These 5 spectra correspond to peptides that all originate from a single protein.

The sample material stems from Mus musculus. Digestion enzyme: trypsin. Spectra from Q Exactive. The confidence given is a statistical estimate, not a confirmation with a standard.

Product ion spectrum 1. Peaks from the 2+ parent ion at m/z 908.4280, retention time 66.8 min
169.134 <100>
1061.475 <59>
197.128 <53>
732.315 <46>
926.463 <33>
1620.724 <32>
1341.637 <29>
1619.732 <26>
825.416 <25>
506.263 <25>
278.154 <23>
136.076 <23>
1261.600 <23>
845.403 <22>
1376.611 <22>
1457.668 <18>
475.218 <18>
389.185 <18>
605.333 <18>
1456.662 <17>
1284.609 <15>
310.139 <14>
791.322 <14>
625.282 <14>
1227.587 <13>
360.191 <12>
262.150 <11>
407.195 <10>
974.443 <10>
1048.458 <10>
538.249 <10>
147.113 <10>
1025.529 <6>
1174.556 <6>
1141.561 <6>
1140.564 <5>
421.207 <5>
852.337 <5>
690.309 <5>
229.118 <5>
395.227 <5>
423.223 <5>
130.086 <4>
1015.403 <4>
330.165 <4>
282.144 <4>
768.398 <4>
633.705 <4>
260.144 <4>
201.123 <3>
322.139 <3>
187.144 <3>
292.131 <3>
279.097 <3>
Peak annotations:
mz,ion
130.09,y(1)-NH3
136.08,imm Y
147.11,y(1)
169.13,a(2)
197.13,b(2)
201.12,internal VT
229.12,internal VE
260.14,y(2)-H2O
278.15,y(2)
279.10,internal YD
322.14,internal TGY
360.19,b(3)
389.19,y(3)-H2O
407.20,y(3)
421.21,internal VTGY
475.22,b(4)
506.26,y(4)
605.33,y(5)
768.40,y(6)
791.32,b(8)
825.42,y(7)
926.46,y(8)
1025.53,y(9)
1048.46,b(11)
1140.56,y(10)
1141.56,y(10) 13C
1227.59,y(11)
1284.61,y(12)
1341.64,y(13)
1456.66,y(14)
1457.67,y(14) 13C
1619.73,y(15)
1620.72,y(15) 13C
Leading candidate: PVYDGGSDVTGYVVEMK
Posterior probability: 99%

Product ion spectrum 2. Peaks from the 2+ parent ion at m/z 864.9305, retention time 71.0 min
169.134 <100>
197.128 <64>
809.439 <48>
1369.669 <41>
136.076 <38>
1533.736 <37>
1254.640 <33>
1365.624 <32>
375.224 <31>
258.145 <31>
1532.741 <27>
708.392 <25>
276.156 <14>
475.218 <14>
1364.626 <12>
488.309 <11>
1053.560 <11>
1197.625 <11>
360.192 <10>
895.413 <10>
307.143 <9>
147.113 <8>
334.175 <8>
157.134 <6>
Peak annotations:
mz,ion
136.08,imm Y
147.11,y(1)
169.13,a(2)
197.13,b(2)
258.15,y(2)-H2O
276.16,y(2)
334.18,internal GYI
360.19,b(3)
375.22,y(3)
475.22,b(4)
488.31,y(4)
708.39,y(6)
809.44,y(7)
1053.56,y(9)
1197.63,y(11)
1254.64,y(12)
1369.67,y(13)
1532.74,y(14)
1533.74,y(14) 13C
Leading candidate: PVYDGGSMITGYIVEK
Posterior probability: 99%

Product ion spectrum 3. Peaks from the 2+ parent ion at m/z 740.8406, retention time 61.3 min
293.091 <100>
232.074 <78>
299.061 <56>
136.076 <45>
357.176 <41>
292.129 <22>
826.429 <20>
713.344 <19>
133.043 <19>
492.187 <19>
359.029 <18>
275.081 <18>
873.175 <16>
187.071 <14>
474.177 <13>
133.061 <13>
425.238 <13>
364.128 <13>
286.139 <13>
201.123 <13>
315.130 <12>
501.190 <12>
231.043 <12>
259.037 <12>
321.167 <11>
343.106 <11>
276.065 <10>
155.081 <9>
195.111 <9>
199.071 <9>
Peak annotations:
mz,ion
133.04,imm C(cam)
133.06,y(1)
136.08,imm Y
187.07,internal GE
201.12,a(2)
232.07,internal AC[Carbamidomethyl]
275.08,y(2)-H2O
276.07,y(2)-NH3
286.14,internal GEV
292.13,internal YQ
293.09,y(2)
315.13,internal DQA
357.18,b(3)
364.13,y(3)
474.18,y(4)-H2O
492.19,y(4)
713.34,b(7)
826.43,b(8)
Leading candidate: LDQAGEVLYQAC[Carbamidomethyl]N
Posterior probability: 99%

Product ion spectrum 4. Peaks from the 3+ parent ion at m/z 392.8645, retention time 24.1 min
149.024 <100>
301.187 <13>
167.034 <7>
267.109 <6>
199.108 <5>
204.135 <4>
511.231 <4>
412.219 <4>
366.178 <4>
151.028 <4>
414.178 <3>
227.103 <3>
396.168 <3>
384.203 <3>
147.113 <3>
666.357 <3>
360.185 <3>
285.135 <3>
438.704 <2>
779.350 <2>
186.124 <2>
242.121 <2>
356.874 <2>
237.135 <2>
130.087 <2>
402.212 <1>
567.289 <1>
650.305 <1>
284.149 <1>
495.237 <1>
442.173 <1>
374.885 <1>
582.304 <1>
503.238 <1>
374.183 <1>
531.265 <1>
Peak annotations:
mz,ion
130.09,y(1)-NH3
147.11,y(1)
186.12,y(2)-H2O
199.11,a(2)
204.14,y(2)
227.10,b(2)
284.15,y(5)++
301.19,y(3)
366.18,internal VHE
374.18,b(6)++
384.20,internal FHV
396.17,internal EFH-H2O
402.21,y(7)++
412.22,y(4)-H2O
414.18,internal EFH
438.70,b(7)++
503.24,internal HVHE
511.23,b(4)
531.27,y(9)-H2O++
567.29,y(5)
666.36,y(6)
Leading candidate: PEFHVHEPGK
Posterior probability: 99%

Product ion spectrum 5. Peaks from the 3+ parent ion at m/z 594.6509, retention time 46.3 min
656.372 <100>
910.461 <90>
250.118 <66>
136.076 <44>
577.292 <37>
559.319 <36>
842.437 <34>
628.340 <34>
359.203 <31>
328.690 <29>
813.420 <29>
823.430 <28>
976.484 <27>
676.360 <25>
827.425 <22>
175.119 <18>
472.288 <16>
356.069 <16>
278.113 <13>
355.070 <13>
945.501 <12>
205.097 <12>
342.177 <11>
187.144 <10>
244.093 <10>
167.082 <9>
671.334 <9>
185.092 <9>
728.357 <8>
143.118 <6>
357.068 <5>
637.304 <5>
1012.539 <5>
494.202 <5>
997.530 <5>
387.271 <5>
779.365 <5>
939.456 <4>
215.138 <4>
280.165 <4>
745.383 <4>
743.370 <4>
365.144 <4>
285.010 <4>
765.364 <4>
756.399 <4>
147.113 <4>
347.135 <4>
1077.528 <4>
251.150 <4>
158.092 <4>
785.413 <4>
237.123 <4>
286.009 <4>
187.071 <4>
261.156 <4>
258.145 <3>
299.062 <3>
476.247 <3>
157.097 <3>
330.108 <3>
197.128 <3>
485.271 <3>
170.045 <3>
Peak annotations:
mz,ion
158.09,y(1)-NH3
175.12,y(1)
280.17,y(5)++
328.69,y(6)++
342.18,y(3)-NH3
359.20,y(3)
472.29,y(4)
559.32,y(5)
656.37,y(6)
671.33,b(6)
785.41,y(7)
827.43,b(8)
842.44,y(8)
997.53,b(10)
1012.54,y(10)
Leading candidate: VKAENEVGIGEPSLPSR
Posterior probability: 99%

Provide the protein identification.
Titin (Ttn, A2ASS6).